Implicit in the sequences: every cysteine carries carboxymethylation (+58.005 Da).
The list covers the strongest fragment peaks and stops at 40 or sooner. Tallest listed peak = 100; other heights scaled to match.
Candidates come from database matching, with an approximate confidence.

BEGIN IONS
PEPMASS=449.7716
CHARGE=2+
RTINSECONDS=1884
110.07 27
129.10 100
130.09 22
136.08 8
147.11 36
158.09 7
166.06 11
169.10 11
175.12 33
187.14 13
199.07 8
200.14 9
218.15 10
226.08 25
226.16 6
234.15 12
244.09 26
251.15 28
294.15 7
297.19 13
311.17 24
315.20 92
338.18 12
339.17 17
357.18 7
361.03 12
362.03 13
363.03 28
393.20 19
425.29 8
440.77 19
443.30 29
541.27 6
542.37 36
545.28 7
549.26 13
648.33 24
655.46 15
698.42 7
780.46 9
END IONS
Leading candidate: ENIVKPAK, confident
Elemental formula: C40H71N11O12
Precursor error: +0.3 ppm
Backbone bonds with an ion: 6 of 7
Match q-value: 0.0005
Protein match: E3 ubiquitin-protein ligase RBBP6 (RBBP6, Q7Z6E9)
Taxon: Homo sapiens
Observed mass: 897.529 Da
Stretches of unproven order: E1-N2
Annotation: 129.10 [y1-H2O]; 315.20 [y3]; 147.11 [y1]; 542.37 [y5]; 443.30 [y4]; 244.09 [b2]; 226.08 [b2-H2O]; 130.09 [y1-NH3]; 440.77 [prec-H2O(2+)]; 339.17 [b3-H2O]; 655.46 [y6]; 297.19 [y3-H2O]; 169.10 [internal-PA]; 218.15 [y2]; 200.14 [y2-H2O]; 425.29 [y4-H2O]; 357.18 [b3]; 226.16 [internal-KP]

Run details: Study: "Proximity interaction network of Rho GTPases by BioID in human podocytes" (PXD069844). Organism of origin: Homo sapiens. Sample details: material: immortalized podocytes, streptavidin pulldown; treatment: BioID bait Rac1; genotype: wild type. Enzyme: trypsin. The spectra were recorded on Orbitrap Fusion.